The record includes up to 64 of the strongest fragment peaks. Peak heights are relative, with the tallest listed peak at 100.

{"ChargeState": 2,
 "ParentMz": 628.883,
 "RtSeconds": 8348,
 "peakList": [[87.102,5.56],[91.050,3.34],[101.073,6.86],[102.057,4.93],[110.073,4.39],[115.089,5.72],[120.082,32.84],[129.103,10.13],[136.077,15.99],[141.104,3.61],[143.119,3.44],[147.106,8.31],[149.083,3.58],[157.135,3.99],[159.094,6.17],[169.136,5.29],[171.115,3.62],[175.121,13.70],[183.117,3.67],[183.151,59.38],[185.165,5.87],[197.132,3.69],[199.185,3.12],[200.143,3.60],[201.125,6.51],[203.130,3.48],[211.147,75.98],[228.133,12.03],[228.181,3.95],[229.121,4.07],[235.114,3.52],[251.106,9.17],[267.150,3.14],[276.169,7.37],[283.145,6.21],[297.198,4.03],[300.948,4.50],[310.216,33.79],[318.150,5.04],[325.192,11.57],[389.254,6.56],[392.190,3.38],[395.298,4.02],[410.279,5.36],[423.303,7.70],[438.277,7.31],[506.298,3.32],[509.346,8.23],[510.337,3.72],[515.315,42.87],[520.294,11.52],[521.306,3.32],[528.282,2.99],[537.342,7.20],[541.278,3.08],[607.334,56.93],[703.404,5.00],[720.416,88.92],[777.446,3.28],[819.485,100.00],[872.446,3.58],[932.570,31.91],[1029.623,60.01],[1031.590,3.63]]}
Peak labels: 175.121: y1, 276.169: y2, 389.254: y3, 520.294: y4, 607.334: y5, 720.416: y6, 819.485: y7, 932.570: y8, 1029.623: y9, 515.315: y9(2+), 228.133: b3, 325.192: b4, 438.277: b5, 537.342: b6, 200.143: a3, 297.198: a4, 410.279: a5, 509.346: a6, 143.119: int. GL-28, 171.115: int. GL, 183.151: int. LP-28, 201.125: int. LS, 211.147: int. LP, 310.216: int. PLV, 423.303: int. LPLV, 510.337: int. PLVLS
Hits:
1. GGLPLVLSMLTR, probability 0.99
Elemental formula: C56H101N15O15S
Monoisotopic mass: 1255.7322 Da
Explained intensity: 76%
Bonds covered: 9 of 11
Protein: Ubiquitin carboxyl-terminal hydrolase 9X (USP9X, Q93008)
Position in protein: 1121-1132
Protein's organism: Homo sapiens
Order not shown by the fragments: G1-L3

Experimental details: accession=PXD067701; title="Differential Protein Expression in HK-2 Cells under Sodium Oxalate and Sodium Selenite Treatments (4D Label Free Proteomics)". The sample derives from Homo sapiens. Conditions of this sample: strain: HK-2; material: cells; treatment: sodium oxalate. Digestion: trypsin. Note that the data were acquired on Q Exactive with HCD fragmentation.